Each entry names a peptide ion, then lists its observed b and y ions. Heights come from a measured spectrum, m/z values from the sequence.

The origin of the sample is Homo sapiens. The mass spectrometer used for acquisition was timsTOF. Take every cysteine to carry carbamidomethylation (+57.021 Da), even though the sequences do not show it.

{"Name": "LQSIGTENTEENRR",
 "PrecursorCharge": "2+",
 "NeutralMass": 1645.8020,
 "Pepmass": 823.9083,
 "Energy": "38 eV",
 "data": [[242.150, 490, "b2"], [329.182, 903, "b3"], [331.220, 269, "y2"], [442.266, 389, "b4"], [445.263, 999, "y3"], [499.287, 250, "b5"], [574.306, 663, "y4"], [600.335, 418, "b6"], [703.348, 759, "y5"], [729.378, 428, "b7"], [804.396, 365, "y6"], [843.421, 303, "b8"], [918.439, 139, "y7"], [944.468, 207, "b9"], [1047.481, 187, "y8"], [1073.511, 365, "b10"], [1148.529, 701, "y9"], [1202.554, 355, "b11"], [1205.551, 423, "y10"], [1316.596, 211, "b12"], [1318.635, 298, "y11"], [1405.667, 240, "y12"], [1472.698, 115, "b13"]]}

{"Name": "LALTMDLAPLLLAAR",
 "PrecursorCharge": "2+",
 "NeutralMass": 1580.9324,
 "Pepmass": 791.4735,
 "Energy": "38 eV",
 "data": [[298.213, 225, "b3"], [317.193, 140, "y3"], [399.260, 340, "b4"], [430.277, 140, "y4"], [530.301, 331, "b5"], [543.361, 234, "y5"], [645.328, 222, "b6"], [753.498, 999, "y7"], [758.412, 155, "b7"], [824.535, 428, "y8"], [829.449, 619, "b8"], [937.619, 574, "y9"], [1039.586, 125, "b10"], [1052.646, 446, "y10"], [1183.687, 115, "y11"], [1284.734, 158, "y12"], [1397.818, 143, "y13"]]}

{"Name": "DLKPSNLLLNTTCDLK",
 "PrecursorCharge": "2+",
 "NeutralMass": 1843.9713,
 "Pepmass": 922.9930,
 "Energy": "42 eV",
 "data": [[260.197, 467, "y2"], [357.213, 678, "b3"], [375.224, 532, "y3"], [454.266, 917, "b4"], [535.254, 596, "y4"], [541.298, 706, "b5"], [636.302, 999, "y5"], [655.341, 532, "b6"], [737.350, 550, "y6"], [768.425, 752, "b7"], [851.393, 962, "y7"], [881.509, 825, "b8"], [964.477, 898, "y8"], [994.593, 513, "b9"], [1209.684, 568, "b11"], [1391.720, 376, "y12"], [1488.773, 632, "y13"]]}

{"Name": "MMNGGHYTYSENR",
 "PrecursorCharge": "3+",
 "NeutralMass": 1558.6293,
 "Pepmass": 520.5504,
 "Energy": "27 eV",
 "data": [[263.088, 183, "b2"], [377.131, 249, "b3"], [396.152, 329, "b7++"], [466.709, 299, "y7++"], [505.237, 455, "y4"], [535.239, 558, "y8++"], [563.749, 362, "y9++"], [592.260, 455, "y10++"], [628.233, 249, "b6"], [649.281, 999, "y11++"], [668.300, 169, "y5"], [714.802, 501, "y12++"], [769.348, 564, "y6"], [892.344, 485, "b8"], [932.411, 501, "y7"], [1069.470, 232, "y8"], [1126.491, 226, "y9"], [1183.513, 149, "y10"]]}